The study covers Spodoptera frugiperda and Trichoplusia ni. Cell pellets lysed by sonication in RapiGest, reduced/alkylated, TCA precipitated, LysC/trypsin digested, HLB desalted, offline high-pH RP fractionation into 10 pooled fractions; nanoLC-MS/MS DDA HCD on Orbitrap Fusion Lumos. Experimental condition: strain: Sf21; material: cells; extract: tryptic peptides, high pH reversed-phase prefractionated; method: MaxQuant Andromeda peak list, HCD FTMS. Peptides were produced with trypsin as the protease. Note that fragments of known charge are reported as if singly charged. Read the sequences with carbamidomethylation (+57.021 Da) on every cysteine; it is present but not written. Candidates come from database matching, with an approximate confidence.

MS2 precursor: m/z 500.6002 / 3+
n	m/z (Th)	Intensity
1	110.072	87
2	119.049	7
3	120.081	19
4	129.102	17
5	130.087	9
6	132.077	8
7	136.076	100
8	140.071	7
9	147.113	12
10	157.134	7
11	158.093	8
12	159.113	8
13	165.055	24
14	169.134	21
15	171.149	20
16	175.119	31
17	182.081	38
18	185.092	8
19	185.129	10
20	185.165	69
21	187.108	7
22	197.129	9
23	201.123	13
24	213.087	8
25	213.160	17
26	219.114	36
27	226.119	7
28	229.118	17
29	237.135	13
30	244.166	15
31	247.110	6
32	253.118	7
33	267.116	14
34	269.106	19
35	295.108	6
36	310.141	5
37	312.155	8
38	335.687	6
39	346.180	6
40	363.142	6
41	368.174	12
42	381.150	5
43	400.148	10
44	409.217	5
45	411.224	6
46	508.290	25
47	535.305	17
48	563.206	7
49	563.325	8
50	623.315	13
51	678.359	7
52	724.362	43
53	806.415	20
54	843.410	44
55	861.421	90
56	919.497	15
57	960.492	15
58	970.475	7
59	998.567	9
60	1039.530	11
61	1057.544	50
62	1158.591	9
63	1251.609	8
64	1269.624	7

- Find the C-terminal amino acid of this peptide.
  R = arginine.

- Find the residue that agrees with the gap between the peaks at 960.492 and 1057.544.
  Gap: 97.052 | Match: proline (P) | Residue mass: 97.053

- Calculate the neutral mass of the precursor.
  1498.779 Da, where the mass equals 3 times (m/z − 1.00728).

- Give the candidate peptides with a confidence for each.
  IVETPVHTDVSFR
How sure: firm, 99%
Close rivals: -

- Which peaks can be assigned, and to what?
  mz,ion
175.119,y1
409.217,y3
508.290,y4
623.315,y5
724.362,y6
861.421,y7
960.492,y8
1057.544,y9
1158.591,y10
213.160,b2
158.093,y1-17
843.410,y7-18
1039.530,y9-18
1269.624,y11-18
185.165,a2
159.113,internal VS-28
169.134,internal PV-28
187.108,internal VS
197.129,internal PV
201.123,internal VE-28
229.118,internal VE
237.135,internal VH
110.072,immonium H
120.081,immonium F